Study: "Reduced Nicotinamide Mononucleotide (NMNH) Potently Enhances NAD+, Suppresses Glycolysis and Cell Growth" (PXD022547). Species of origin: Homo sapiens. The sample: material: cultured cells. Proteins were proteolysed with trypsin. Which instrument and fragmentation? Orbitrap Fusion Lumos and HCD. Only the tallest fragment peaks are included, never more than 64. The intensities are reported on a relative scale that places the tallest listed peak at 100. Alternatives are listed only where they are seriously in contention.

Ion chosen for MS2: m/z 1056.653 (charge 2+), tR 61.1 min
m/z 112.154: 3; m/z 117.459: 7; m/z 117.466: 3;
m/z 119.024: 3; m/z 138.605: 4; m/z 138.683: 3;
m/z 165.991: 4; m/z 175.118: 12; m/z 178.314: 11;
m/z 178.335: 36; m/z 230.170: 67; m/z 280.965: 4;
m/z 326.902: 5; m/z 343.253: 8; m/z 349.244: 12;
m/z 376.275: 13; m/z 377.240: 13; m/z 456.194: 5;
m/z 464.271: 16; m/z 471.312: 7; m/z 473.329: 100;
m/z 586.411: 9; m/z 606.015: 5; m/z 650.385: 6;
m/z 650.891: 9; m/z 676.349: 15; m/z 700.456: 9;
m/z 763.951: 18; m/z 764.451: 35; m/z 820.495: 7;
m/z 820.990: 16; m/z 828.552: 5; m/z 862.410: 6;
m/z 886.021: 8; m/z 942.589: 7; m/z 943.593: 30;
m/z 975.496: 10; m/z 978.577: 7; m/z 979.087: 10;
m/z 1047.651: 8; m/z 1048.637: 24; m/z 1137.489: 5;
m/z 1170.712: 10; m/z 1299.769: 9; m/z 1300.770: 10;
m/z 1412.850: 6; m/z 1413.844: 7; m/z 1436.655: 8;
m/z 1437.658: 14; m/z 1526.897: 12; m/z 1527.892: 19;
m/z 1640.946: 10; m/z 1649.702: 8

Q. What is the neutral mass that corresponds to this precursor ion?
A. Using (m/z − 1.00728) × 2, the mass is 2111.291 Da.

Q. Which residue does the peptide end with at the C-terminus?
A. K = lysine.

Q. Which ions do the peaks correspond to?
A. y1 +K(tmt) 376.275 | y2 +P 473.329 | y3 +L 586.411 | y4 +N 700.456 | y6 +EL 942.589 | b1 +(tmt)-I 343.253 | b2 +Q 471.312 | b4 +K(tmt)D 943.593 | b6 +IN 1170.712 | b7 +E 1299.769 | b7++ 650.385 | b8 +L 1412.850 | b9 +N 1526.897 | b9++ 763.951 | b10++ +L 820.495 | prec-H2O++ 1047.651 | intact tag 230.170 | b7++ M+1 650.891 | b7 M+1 1300.770 | b8 M+1 1413.844 | b9 M+1 1527.892

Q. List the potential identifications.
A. (tmt)-IQK(tmt)DINELNLPK(tmt)
Estimated confidence: secure, 99%
Other candidates: none

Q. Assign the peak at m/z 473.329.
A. Peak m/z 473.329 -> y2: the last 2 residues (PK), charge 1+.